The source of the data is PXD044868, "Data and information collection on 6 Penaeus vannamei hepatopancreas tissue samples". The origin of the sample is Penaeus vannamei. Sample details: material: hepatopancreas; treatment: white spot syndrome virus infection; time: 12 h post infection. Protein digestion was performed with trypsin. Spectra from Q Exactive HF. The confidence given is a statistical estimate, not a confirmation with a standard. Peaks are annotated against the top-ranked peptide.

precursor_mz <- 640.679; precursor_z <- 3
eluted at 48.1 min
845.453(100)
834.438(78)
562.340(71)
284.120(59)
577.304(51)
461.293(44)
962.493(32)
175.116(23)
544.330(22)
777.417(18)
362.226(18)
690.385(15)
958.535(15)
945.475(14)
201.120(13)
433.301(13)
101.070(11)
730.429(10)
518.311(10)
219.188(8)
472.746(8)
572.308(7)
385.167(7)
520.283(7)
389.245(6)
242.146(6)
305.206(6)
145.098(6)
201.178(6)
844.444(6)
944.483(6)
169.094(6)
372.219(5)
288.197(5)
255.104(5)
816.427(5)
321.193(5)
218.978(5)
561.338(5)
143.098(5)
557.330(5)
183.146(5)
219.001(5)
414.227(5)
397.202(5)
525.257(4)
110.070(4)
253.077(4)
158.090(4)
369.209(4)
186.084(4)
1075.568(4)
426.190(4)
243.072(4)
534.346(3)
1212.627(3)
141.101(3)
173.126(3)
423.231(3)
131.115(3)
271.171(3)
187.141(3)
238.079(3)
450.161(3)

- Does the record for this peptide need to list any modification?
  Yes. Reportable: an iTRAQ 8-plex tag on the N-terminus.

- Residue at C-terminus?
  Arginine, written R.

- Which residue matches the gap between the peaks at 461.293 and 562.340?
  The difference is 101.047, which corresponds to threonine (T), residue mass 101.048.

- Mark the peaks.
  175.116 → y1
288.197 → y2
389.245 → y3
520.283 → y4
577.304 → y5
690.385 → y6
777.417 → y7
834.438 → y8
962.493 → y9
1075.568 → y10
362.226 → b1
461.293 → b2
562.340 → b3
730.429 → b5
845.453 → b6
958.535 → b7
158.090 → y1-NH3
271.171 → y2-NH3
372.219 → y3-NH3
816.427 → y8-H2O
944.483 → y9-H2O
945.475 → y9-NH3
472.746 → y9-H2O 2+
544.330 → b3-H2O
1212.627 → b10-H2O
433.301 → a2
534.346 → a3
141.101 → internal-PA-CO
169.094 → internal-PA
173.126 → internal-VT-CO
186.084 → internal-QG
201.120 → internal-VT
242.146 → internal-IQ
284.120 → internal-PAD
369.209 → internal-VTPA
385.167 → internal-TPAD
397.202 → internal-PADI
525.257 → internal-PADIQ
101.070 → Imm-Q
305.206 → cleaved tag

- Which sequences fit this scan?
  [iTRAQ8plex]-GVTPADIQGSLGMTLR [probable, 90%]

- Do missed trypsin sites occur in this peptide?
  The peptide contains none.

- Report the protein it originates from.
  Aquaporin 1 (C7M84_005850, A0A3R7N2N5), residues 32 to 47 (shared; other genes: 2).

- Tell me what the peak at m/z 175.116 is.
  m/z 175.116 is y1: the last residue (R), charge 1+.

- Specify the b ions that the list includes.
  b1, b2, b3, b5, b6 and b7.